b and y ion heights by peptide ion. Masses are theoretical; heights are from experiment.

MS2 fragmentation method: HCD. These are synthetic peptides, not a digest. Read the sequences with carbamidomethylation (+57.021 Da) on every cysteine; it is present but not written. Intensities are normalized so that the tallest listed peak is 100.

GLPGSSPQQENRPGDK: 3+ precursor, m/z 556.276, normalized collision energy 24
147.113 | 1 y1+
171.113 | 9 b2+
268.166 | 1 b3+
325.187 | 1 b4+
343.683 | 1 y6++
412.219 | 1 b5+
416.214 | 1 y4+
584.789 | 4 y10++
628.305 | 3 y11++
671.821 | 7 y12++
686.358 | 1 y6+
700.332 | 20 y13++
748.858 | 100 y14++
815.401 | 1 y7+
943.459 | 1 y8+
1168.571 | 1 y10+

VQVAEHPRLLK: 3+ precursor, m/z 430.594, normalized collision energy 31
147.113 | 11 y1+
228.134 | 32 b2+
260.197 | 3 y2+
313.721 | 4 y5++
327.203 | 2 b3+
382.250 | 31 y6++
446.772 | 8 y7++
482.290 | 36 y8++
529.382 | 4 y4+
531.825 | 46 y9++
595.854 | 6 y10++
626.435 | 100 y5+
763.494 | 26 y6+
892.536 | 15 y7+
963.573 | 21 y8+
1062.642 | 1 y9+

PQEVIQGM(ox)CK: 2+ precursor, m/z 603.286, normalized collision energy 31
147.113 | 9 y1+
226.119 | 100 b2+
307.143 | 17 y2+
355.161 | 56 b3+
454.179 | 3 y3+
454.230 | 43 b4+
511.200 | 44 y4+
554.760 | 4 y9++
567.314 | 12 b5+
639.259 | 35 y5+
695.372 | 6 b6+
752.343 | 53 y6+
851.411 | 40 y7+
980.454 | 84 y8+
1108.513 | 17 y9+